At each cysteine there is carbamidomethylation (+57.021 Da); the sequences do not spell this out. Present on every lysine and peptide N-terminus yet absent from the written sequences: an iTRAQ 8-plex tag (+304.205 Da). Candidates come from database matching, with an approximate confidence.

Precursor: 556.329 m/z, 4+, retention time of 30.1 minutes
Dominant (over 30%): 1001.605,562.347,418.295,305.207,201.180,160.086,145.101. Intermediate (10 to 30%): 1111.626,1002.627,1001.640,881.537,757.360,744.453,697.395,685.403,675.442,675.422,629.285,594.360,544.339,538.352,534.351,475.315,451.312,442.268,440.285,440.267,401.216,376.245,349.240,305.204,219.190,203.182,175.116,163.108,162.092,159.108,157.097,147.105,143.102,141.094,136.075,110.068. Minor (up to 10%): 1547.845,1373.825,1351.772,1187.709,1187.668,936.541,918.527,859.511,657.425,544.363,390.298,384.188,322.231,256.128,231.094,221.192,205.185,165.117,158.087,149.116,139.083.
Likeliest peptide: IGSLSSSVSVPAKPER 0.99
Chemical formula: C83[13C]14H168N26[15N]2O30 | Calculated mass: 2221.2892 Da | Explained intensity: 37% | Bond coverage: 10 of 15 | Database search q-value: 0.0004 | Protein: Zinc finger CCCH domain-containing protein 14 (Zc3h14, Q8BJ05) | Protein positions: 325-340 | Organism: Mus musculus | Observed mass: 2221.287 Da
Peak annotations: 175.116: y1, 384.188: y3-17, 390.298: a1, 401.216: y3, 418.295: b1, 475.315: b2, 534.351: a3, 544.339: b3-18, 562.347: b3, 594.360: y8^2+, 657.425: b4-18, 675.442: b4, 744.453: b5-18, 918.527: b7-18, 936.541: b7, 1001.605: y6, 1187.709: y8, 1373.825: y10, 1547.845: y12

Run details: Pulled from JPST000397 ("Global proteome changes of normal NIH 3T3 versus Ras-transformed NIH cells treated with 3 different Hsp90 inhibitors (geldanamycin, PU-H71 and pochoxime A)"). The analysed material came from Mus musculus. Sample conditions: material: cultured fibroblast cells; time: 24 h treatment; medium: DMEM with 10% fetal bovine serum; mixed in run: normal NIH-3T3 and Ras-transformed NIH-3T3 cells treated with vehicle (DMSO), geldanamycin, PU-H71 or pochoxime A. Digestion was done with trypsin. MS used: TripleTOF 5600.